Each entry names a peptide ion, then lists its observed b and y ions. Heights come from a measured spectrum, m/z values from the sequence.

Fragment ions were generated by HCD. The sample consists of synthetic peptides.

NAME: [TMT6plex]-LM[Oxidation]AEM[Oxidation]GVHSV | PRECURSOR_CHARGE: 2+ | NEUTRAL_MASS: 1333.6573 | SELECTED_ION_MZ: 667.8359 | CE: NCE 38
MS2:
118.086; 20 y1
205.118; 110 y2
342.177; 1000 y3
343.254; 240 b1
441.246; 30 y4
490.290; 110 b2
498.267; 50 y5
561.327; 140 b3
565.780; 140 b8^2
609.296; 50 b9^2
645.302; 30 y6
690.369; 210 b4
894.426; 220 b6
993.495; 210 b7

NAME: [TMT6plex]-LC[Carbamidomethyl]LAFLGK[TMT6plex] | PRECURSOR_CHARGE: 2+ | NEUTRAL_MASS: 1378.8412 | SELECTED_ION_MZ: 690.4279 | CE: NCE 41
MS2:
343.254; 720 b1
376.276; 560 y1
433.297; 970 y2
503.285; 1000 b2
546.381; 510 y3
616.369; 540 b3
687.406; 990 b4
693.450; 540 y4
764.487; 520 y5
834.474; 630 b5
877.571; 200 y6
947.559; 180 b6
1037.602; 170 y7

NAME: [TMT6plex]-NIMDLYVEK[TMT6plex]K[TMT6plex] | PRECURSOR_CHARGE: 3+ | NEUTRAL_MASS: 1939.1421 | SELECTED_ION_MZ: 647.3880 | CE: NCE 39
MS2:
344.213; 690 b1
367.270; 300 y2^2
376.276; 850 y1
431.792; 110 y3^2
457.297; 440 b2
481.326; 200 y4^2
562.858; 170 y5^2
588.338; 240 b3
619.400; 820 y6^2
676.913; 200 y7^2
703.365; 1000 b4
733.534; 110 y2
742.433; 350 y8^2
782.944; 120 b9^2
798.975; 160 y9^2
816.449; 350 b5
862.576; 250 y3
961.645; 190 y4
979.512; 200 b6
1078.580; 90 b7
1124.708; 90 y5
1207.623; 70 b8
1352.819; 40 y7

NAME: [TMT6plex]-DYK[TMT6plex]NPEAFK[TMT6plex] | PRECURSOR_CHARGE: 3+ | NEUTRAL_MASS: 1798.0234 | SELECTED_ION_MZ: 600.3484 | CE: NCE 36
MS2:
262.176; 10 y2^2
345.197; 620 b1
376.276; 480 y1
410.742; 100 y5^2
433.263; 240 b3^2
490.284; 1000 b4^2
508.260; 120 b2
523.344; 440 y2
538.811; 110 b5^2
594.381; 620 y3
603.332; 610 b6^2
638.851; 300 b7^2
646.392; 90 y7^2
712.385; 120 b8^2
723.424; 130 y4
727.924; 330 y8^2
820.477; 560 y5
865.518; 40 b3
934.520; 130 y6
979.561; 120 b4
1205.657; 40 b6
1276.694; 30 b7
1423.762; 10 b8

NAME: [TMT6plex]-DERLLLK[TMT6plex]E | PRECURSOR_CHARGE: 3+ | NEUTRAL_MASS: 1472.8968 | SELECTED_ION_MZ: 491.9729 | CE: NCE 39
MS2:
148.060; 50 y1
315.674; 240 b3^2
345.197; 1000 b1
428.758; 40 b5^2
474.240; 90 b2
485.300; 50 b6^2
500.839; 210 y6^2
505.318; 360 y2
565.361; 710 y7^2
618.402; 230 y3
731.486; 110 y4
844.570; 70 y5
969.593; 30 b6

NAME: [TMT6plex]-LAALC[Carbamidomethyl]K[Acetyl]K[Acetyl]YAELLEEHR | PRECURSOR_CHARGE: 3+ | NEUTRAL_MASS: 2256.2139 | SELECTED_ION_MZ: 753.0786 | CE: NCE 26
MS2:
175.119; 210 y1
312.178; 310 y2
342.177; 20 y5^2
343.254; 60 b1
398.719; 60 y6^2
414.291; 50 b2
441.220; 270 y3
463.241; 60 y7^2
464.778; 60 b6^2
485.328; 130 b3
498.759; 130 y8^2
549.831; 1000 b7^2
570.263; 420 y4
580.291; 240 y9^2
598.413; 330 b4
631.362; 330 b8^2
665.344; 100 y10^2
666.881; 200 b9^2
683.347; 450 y5
731.402; 150 b10^2
750.396; 90 y11^2
758.443; 190 b5
787.944; 40 b11^2
796.431; 300 y6
830.412; 30 y12^2
925.474; 310 y7
928.549; 210 b6
996.511; 390 y8
1042.058; 20 b15^2
1098.654; 200 b7
1159.574; 350 y9
1261.718; 40 b8
1329.680; 70 y10
1332.755; 20 b9
1461.797; 10 b10

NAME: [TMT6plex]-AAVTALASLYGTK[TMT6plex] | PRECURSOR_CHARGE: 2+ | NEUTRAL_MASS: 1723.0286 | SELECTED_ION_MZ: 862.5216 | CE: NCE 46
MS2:
301.207; 780 b1
372.244; 1000 b2
376.276; 250 y1
471.313; 540 b3
477.323; 100 y2
534.345; 220 y3
572.361; 530 b4
643.398; 450 b5
697.408; 130 y4
756.482; 210 b6
810.492; 40 y5
827.519; 110 b7
897.524; 40 y6
914.551; 50 b8
968.561; 20 y7

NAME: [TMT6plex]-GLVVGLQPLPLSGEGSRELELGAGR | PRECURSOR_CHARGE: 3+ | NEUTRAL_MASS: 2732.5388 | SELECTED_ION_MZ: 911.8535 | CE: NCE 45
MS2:
175.119; 180 y1
232.140; 50 y2
287.192; 410 b1
303.178; 30 y3
360.199; 90 y4
400.276; 740 b2
473.283; 230 y5
499.344; 780 b3
572.807; 80 y11^2
598.413; 350 b4
602.326; 60 y6
655.434; 1000 b5
665.839; 10 y13^2
709.355; 20 y14^2
715.410; 130 y7
768.518; 330 b6
814.424; 90 y16^2
844.452; 90 y8
870.966; 10 y17^2
896.577; 290 b7
919.492; 70 y18^2
983.521; 30 y19^2
1068.574; 30 y21^2
1118.108; 20 y22^2
1144.607; 20 y11
1627.840; 10 y16

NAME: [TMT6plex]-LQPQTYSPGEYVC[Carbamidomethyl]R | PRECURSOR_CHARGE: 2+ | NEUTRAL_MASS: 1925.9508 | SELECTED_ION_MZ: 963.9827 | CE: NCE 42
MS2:
175.119; 270 y1
335.150; 100 y2
343.254; 1000 b1
434.218; 70 y3
471.313; 670 b2
568.366; 30 b3
597.281; 220 y4
696.424; 90 b4
726.324; 10 y5
783.345; 30 y6
797.472; 70 b5
880.398; 180 y7
960.535; 50 b6
967.430; 80 y8
1047.567; 50 b7
1130.494; 50 y9
1231.541; 40 y10
1330.684; 10 b10
1359.600; 10 y11
1456.653; 90 y12

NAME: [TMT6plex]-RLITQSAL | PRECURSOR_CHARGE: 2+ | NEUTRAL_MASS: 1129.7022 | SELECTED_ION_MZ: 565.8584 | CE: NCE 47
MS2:
132.102; 1000 y1
203.139; 390 y2
357.247; 440 b4^2
386.271; 700 b1
421.276; 840 b5^2
464.793; 340 b6^2
499.355; 280 b2
612.439; 140 b3
713.487; 380 b4
928.578; 100 b6